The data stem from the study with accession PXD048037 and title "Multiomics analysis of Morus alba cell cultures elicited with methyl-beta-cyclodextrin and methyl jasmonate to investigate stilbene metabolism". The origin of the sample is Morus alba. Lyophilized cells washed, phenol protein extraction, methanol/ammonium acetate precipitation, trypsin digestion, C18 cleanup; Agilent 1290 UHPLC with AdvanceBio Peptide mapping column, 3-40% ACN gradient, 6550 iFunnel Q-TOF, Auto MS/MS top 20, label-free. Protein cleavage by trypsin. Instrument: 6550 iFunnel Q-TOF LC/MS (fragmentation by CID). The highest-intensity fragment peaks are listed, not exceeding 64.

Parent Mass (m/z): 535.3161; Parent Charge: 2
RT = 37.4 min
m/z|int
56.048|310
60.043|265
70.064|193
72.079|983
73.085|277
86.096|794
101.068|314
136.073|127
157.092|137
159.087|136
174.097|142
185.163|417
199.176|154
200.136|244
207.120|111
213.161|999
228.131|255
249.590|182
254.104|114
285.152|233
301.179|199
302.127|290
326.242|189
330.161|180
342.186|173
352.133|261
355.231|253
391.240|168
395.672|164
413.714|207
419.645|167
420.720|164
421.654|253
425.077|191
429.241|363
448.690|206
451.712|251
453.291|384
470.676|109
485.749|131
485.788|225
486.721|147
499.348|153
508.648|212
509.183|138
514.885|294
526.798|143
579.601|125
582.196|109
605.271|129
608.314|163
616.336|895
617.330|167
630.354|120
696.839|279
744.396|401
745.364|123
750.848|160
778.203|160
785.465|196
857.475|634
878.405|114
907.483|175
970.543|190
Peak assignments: y_6 at 616.336, y_7 +Q at 744.396, y_8 +I at 857.475, y_8++ at 429.241, y_9 +L at 970.543, y_9++ at 485.788, b_2 +VL at 213.161, b_3 +I at 326.242, y_8-NH3++ at 420.720, a_2 at 185.163, precursor-NH3++ at 526.798, imm. P at 70.064, imm. V at 72.079, imm. L/I at 86.096
Peptide: VLIQPESVGK
Assignment confidence: probable, 90%
PTMs: none; Formula: C48H84N12O15; Calculated mass: 1068.6179 Da; Matched intensity: 41%; Bond coverage: 4 of 9; Order not shown by the fragments: P5-K10